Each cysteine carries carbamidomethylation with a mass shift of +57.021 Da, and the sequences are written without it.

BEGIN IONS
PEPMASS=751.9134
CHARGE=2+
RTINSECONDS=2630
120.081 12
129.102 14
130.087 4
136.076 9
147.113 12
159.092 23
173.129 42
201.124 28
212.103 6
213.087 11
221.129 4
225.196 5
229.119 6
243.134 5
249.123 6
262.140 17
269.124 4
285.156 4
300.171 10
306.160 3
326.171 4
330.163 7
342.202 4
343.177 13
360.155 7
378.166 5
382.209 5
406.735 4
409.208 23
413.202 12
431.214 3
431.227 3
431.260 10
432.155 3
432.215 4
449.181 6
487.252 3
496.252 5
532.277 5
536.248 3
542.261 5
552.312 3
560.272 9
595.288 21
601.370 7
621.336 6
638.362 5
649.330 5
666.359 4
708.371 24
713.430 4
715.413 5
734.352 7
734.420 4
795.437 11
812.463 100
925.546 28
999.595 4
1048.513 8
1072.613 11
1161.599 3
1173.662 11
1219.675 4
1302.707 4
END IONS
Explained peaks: 147.11 [y1]; 431.26 [y4]; 601.37 [y6]; 715.41 [y7]; 812.46 [y8]; 406.74 [y8++]; 925.55 [y9]; 1072.61 [y10]; 1173.66 [y11]; 1302.71 [y12]; 201.12 [b2]; 330.16 [b3]; 431.21 [b4]; 129.10 [y1-H2O]; 130.09 [y1-NH3]; 795.44 [y8-NH3]; 413.20 [b4-H2O]; 560.27 [b5-H2O]; 173.13 [a2]; 212.10 [internal PN]; 221.13 [internal TF-CO]; 243.13 [internal LE]; 249.12 [internal TF]; 269.12 [internal PNG]; 285.16 [internal NGI]; 360.16 [internal ETF-H2O]; 378.17 [internal ETF]; 382.21 [internal LPNG]; 496.25 [internal PNGIN]; 120.08 [F immonium]
Peptide matches:
1. SLETFLPNGINGIK (0.99)
Formula: C68H111N17O21
Theoretical neutral mass: 1501.8140 Da
Explained intensity: 59%
Cleavages seen: 9 of 13
Source protein: Metalloreductase STEAP2 (Steap2, Q8BWB6)
Position in protein: 12-25
Taxon: Mus musculus
Observed mass: 1501.812 Da
Order not shown by the fragments: S1-L2, G9-I10, N11-I13

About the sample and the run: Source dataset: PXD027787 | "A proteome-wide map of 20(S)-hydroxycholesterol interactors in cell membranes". The sample was obtained from Mus musculus. A biotinylated, photoreactive chemoproteomics probe mimicking the osteogenic oxysterol 20(S)-hydroxycholesterol was used to map its protein interactors in membranes of living mouse fibroblasts. Probe pulldowns with competition by 20(S)-hydroxycholesterol and related sterols were quantified by TMT multiplexing or label-free analysis. Sample conditions: strain: NIH3T3; material: cell lysate; extract: biotinylated 20(S)-hydroxycholesterol probe pulldown. Protease: trypsin. The spectra were recorded with HCD fragmentation.